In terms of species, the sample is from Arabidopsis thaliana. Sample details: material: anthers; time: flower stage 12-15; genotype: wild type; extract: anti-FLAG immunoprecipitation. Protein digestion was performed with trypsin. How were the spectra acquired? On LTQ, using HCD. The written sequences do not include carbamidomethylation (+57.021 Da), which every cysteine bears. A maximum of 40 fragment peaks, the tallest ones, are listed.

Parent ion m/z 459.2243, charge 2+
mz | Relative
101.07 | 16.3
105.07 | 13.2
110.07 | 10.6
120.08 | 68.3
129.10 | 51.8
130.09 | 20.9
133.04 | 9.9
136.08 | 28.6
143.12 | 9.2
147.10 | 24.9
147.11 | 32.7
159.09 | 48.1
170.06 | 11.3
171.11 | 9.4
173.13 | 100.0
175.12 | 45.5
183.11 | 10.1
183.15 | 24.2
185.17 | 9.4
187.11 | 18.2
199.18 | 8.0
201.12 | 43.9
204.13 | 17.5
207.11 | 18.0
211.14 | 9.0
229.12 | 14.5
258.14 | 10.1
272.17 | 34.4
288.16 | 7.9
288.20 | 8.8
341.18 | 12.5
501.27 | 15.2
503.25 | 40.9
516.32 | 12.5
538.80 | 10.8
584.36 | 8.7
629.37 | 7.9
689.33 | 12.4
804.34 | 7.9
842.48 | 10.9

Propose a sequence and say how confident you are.
#1 IDWPSDGK, 0.99

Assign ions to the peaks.
ion	m/z
y1	147.11
y2	204.13
y5	503.25
y6	689.33
b2	229.12
y1-H2O	129.10
y1-NH3	130.09
y2-NH3	187.11
a2	201.12
W immonium	159.09

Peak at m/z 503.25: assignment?
The peak at m/z 503.25 belongs to y5, i.e. the last 5 residues (PSDGK), charge 1+.